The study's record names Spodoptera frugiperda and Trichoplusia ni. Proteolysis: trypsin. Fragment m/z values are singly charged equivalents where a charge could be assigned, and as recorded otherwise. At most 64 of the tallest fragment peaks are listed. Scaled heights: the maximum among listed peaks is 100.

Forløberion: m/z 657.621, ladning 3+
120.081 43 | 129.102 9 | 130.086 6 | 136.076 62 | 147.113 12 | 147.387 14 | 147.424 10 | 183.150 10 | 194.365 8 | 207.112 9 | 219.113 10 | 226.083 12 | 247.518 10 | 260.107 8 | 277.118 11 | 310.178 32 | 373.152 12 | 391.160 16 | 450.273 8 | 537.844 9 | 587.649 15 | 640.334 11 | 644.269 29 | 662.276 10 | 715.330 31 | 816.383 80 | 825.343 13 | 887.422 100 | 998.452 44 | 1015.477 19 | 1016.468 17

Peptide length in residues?
Number of residues: 16.

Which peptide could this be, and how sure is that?
1) ENFEAAYMQATEEFYK (prob. 0.99)

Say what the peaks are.
m/z 120.081: Imm-F
m/z 129.102: y1-H2O
m/z 130.086: y1-NH3
m/z 136.076: Imm-Y
m/z 147.113: y1
m/z 226.083: b2-H2O
m/z 260.107: int. MQ
m/z 277.118: int. FE
m/z 310.178: y2
m/z 373.152: b3-H2O
m/z 391.160: b3
m/z 644.269: b6-H2O
m/z 662.276: b6
m/z 715.330: y5
m/z 816.383: y6
m/z 825.343: b7
m/z 887.422: y7
m/z 998.452: y8-NH3
m/z 1015.477: y8

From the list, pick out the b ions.
b3, b6 and b7.

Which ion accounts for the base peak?
For m/z 887.422, the assignment is y7: the last 7 residues (ATEEFYK), charge 1+.

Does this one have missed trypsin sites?
The peptide contains none.